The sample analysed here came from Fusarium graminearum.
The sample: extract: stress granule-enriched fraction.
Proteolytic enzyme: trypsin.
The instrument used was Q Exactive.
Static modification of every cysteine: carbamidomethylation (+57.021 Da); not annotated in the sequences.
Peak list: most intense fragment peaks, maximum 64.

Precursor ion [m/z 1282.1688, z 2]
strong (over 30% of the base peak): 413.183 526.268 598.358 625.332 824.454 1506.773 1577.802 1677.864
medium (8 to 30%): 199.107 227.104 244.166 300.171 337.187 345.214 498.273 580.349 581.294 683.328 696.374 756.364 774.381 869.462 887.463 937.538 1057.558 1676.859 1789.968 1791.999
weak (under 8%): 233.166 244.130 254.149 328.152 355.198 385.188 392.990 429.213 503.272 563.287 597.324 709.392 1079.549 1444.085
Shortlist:
  LFTPEWLVAPDDEILPEPGVTPK (0.90)
Modified residues: none
Chemical formula: C121H183N25O36
Theoretical neutral mass: 2562.3258 Da
Intensity explained: 89%
Cleavages seen: 9 of 22
From protein: AB hydrolase-1 domain-containing protein (FUG_LOCUS392069, A0A2H3G4D6)
Order taken from the database: L1-W6, P10-I14, P16-E17, P18-V20, P22-K23
Assigned peaks: internal TP at 199.107; internal PE at 227.104; a2 at 233.166; y2 at 244.166; internal PGV at 254.149; internal WL at 300.171; internal TPE at 328.152; y3 at 345.214; internal PGVT at 355.198; internal PEW at 413.183; internal EWL at 429.213; internal PEWL at 526.268; y6-H2O at 580.349; internal PEPGVT at 581.294; y6 at 598.358; internal PEWLV at 625.332; internal PDDEIL at 683.328; internal PEWLVA at 696.374; y7-H2O at 709.392; b6-H2O at 756.364; b6 at 774.381; y8 at 824.454; b7-H2O at 869.462; b7 at 887.463; y9 at 937.538; y14 at 1506.773; y15 at 1577.802; y16 at 1676.859; y16 13C at 1677.864; y17 at 1789.968